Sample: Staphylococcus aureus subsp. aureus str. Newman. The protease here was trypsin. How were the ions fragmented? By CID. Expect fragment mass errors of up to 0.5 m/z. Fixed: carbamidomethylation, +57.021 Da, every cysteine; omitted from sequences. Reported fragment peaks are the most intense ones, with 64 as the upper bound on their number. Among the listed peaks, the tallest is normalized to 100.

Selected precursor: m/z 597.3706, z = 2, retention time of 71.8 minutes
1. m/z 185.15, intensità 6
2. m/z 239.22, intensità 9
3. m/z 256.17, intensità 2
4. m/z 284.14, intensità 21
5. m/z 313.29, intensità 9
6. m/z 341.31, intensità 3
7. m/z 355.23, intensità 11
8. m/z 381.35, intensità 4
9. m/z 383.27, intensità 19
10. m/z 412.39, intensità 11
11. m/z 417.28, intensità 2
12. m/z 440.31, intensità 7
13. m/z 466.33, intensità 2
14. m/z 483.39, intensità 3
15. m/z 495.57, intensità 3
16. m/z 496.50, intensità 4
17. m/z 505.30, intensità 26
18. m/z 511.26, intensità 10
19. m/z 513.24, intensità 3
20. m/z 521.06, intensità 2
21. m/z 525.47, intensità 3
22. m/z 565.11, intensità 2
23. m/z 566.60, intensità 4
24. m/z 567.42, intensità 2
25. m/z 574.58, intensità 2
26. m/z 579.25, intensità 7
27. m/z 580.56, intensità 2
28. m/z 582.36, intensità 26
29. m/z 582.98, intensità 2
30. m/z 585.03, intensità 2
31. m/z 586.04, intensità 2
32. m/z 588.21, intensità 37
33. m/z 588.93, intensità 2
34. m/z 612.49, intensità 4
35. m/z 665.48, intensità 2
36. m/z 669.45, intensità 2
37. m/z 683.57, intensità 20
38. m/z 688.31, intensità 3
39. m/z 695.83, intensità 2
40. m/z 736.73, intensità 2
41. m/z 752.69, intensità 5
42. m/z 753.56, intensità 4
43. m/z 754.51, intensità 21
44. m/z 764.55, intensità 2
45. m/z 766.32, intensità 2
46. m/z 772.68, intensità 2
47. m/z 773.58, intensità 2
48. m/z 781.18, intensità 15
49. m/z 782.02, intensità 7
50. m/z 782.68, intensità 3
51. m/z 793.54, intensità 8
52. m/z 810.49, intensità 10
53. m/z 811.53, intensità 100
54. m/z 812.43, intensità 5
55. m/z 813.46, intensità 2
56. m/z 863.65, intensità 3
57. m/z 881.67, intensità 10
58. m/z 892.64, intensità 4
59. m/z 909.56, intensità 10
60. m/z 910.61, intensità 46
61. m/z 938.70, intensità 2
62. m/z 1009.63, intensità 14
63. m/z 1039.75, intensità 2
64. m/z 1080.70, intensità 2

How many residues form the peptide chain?
Length: 13 residues.

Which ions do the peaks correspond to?
b2+ (185.15), y2-NH3+ (239.22), b3+ (284.14), y3+ (313.29), a4+ (355.23), b4+ (383.27), y4+ or a5+ (412.39), b5+ (440.31), a6+ (483.39), y11++ (505.30), b6+ (511.26), y5+ (525.47), y6+ (582.36), p-H2O++ (588.21), b7+ (612.49), b8+ (669.45), y7+ (683.57), y8+ (754.51), y9-H2O+ (793.54), y9+ (811.53), y9+ 13C (812.43), b10-H2O+ (863.65), b10+ (881.67), y10-H2O+ (892.64), y10+ (910.61), y11+ (1009.63), b12+ (1039.75)

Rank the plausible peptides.
LAVVGATGLVGTK[Label:13C(6)15N(2)] 99%

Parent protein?
Aspartate-semialdehyde dehydrogenase (asd, A0A0H3KGC8), residues 4 to 16.

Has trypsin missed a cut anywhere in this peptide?
No, none.

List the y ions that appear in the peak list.
y3, y5, y6, y7, y8, y9, y10 and y11.

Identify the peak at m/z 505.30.
m/z 505.30 is labelled y11++, which refers to the last 11 residues (VVGATGLVGTK), charge 2+.